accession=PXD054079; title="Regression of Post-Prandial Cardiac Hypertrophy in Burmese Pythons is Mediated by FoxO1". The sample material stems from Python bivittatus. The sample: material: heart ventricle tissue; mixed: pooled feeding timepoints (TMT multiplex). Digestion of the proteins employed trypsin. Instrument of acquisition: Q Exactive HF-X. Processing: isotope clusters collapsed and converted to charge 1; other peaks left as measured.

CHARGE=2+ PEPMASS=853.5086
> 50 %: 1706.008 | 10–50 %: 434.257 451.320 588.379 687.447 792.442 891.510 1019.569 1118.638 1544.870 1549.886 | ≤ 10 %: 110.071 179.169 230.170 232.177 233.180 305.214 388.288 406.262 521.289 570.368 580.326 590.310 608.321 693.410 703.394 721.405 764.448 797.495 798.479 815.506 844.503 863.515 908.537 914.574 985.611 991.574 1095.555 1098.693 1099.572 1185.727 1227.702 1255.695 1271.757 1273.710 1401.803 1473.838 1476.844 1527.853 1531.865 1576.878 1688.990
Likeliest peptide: [+304.2071]-ESSLAVQVHK[+304.2071] (99%)
Calculated monoisotopic mass: 1705.0020 Da
Precursor error: +0.4 ppm
Matched intensity: 74%
Backbone bonds with an ion: 9 of 9
Protein match: Titin (TTN, A0A9F5I8Y1)
Protein's organism: Python bivittatus
Observed mass: 1705.003 Da
Peaks accounted for:
y1 451.320
y2 588.379
y3 687.447
y4 815.506
y5 914.574
y6 985.611
y7 1098.693
y8 1185.727
b1 434.257
b2 521.289
b3 608.321
b4 721.405
b5 792.442
b6 891.510
b7 1019.569
b8 1118.638
b9 1255.695
y2-H2O 570.368
y4-H2O 797.495
y4-NH3 798.479
b3-H2O 590.310
b4-H2O 703.394
a1 406.262
a3 580.326
a4 693.410
a5 764.448
a6 863.515
a7 991.574
a9 1227.702
prec-H2O++ 844.503
prec 1706.008
immonium H 110.071
intact tag 305.214